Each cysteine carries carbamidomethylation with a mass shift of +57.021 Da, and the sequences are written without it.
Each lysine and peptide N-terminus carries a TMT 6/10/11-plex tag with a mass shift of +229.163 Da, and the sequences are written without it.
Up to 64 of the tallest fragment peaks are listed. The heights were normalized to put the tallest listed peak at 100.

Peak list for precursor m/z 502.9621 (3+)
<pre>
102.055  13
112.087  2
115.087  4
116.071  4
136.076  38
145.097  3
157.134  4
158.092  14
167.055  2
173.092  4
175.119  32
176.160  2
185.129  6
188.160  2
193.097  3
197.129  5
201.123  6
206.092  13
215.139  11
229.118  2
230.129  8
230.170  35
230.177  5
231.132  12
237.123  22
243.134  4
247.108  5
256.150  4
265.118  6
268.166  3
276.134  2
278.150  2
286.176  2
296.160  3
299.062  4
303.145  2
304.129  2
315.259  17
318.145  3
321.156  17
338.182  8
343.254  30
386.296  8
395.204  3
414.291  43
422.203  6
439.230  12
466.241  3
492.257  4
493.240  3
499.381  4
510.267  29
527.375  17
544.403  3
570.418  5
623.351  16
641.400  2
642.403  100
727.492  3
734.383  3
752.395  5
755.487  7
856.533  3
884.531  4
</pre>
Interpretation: LALDLEIATYR (55%); else LALDIEIATYR (45%)
Neutral mass: 1505.864 Da
Annotation (top candidate):
<pre>
102.055  13 "imm(E)"
112.087  2 "imm(R-NH3)"
115.087  4 "none"
116.071  4 "none"
136.076  38 "imm(Y)"
145.097  3 "internal AT-CO"
157.134  4 "internal AL-CO"
158.092  14 "y1-NH3"
167.055  2 "none"
173.092  4 "internal AT"
175.119  32 "y1"
176.160  2 "none"
185.129  6 "internal AL"
188.160  2 "none"
193.097  3 "none"
197.129  5 "none"
201.123  6 "internal LD-CO"
206.092  13 "none"
215.139  11 "internal LE-CO"
229.118  2 "internal LD"
230.129  8 "none"
230.170  35 "whole tag"
230.177  5 "none"
231.132  12 "none"
237.123  22 "internal TY-CO"
243.134  4 "internal LE"
247.108  5 "internal TY-H2O"
256.150  4 "none"
265.118  6 "internal TY"
268.166  3 "internal IAT-H2O"
276.134  2 "none"
278.150  2 "none"
286.176  2 "internal IAT"
296.160  3 "none"
299.062  4 "none"
303.145  2 "none"
304.129  2 "none"
315.259  17 "a1"
318.145  3 "none"
321.156  17 "y2-NH3"
338.182  8 "y2"
343.254  30 "b1"
386.296  8 "a2"
395.204  3 "none"
414.291  43 "b2"
422.203  6 "y3-NH3"
439.230  12 "y3"
466.241  3 "none"
492.257  4 "y4-H2O"
493.240  3 "y4-NH3"
499.381  4 "a3"
510.267  29 "y4"
527.375  17 "b3"
544.403  3 "none"
570.418  5 "none"
623.351  16 "y5"
641.400  2 "none"
642.403  100 "b4"
727.492  3 "a5"
734.383  3 "y6-H2O"
752.395  5 "y6"
755.487  7 "b5"
856.533  3 "a6"
884.531  4 "b6"
</pre>

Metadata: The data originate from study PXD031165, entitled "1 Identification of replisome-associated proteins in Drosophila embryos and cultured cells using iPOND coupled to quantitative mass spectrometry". Derived from Drosophila melanogaster. Conditions of this sample: material: whole embryos; time: 3-5 h after egg laying (post-MZT); extract: iPOND streptavidin pull-down of EdU-labelled nascent chromatin; multiplexed conditions: EdU pulse and thymidine chase replicates. Enzyme: trypsin. Ion dissociation was performed by HCD.